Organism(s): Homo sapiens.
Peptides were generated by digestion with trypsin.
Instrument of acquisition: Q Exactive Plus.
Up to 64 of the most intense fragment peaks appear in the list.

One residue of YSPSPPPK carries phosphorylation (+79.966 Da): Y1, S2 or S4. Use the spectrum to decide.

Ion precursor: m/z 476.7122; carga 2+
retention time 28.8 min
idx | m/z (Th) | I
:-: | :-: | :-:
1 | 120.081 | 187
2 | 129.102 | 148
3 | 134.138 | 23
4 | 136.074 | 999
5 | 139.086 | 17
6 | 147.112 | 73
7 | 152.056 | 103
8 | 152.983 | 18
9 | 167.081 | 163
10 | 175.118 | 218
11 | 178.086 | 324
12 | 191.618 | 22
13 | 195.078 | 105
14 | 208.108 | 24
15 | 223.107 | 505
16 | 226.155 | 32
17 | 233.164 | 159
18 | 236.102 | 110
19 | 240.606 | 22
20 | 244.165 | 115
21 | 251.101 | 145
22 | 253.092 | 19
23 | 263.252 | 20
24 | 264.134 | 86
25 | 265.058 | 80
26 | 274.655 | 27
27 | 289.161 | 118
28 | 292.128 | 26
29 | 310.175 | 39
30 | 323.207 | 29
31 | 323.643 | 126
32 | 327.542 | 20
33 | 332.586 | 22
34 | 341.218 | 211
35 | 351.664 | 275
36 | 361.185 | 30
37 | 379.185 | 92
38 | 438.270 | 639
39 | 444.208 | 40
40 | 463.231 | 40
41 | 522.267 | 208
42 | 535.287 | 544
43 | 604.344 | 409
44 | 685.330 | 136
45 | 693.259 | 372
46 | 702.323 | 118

What is seen for b2 at 251.101, y6²⁺ at 351.664 and y6 at 702.323 fits S4 and does not fit S2. Supporting ion data: b2 at 251.101, y6²⁺ at 351.664 and y6 at 702.323. Fit: S4, not Y1. The peptide is YSPS[+79.9663]PPPK; the site is S4.

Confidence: confident
Fragment ions: 147.112 y1, 244.165 y2, 341.218 y3, 438.270 y4, 702.323 y6, 351.664 y6²⁺, 251.101 b2, 129.102 y1-H2O, 226.155 y2-H2O, 323.207 y3-H2O, 604.344 y6-H3PO4, 223.107 a2, 265.058 PS[+79.9663] internal, 136.074 imm Y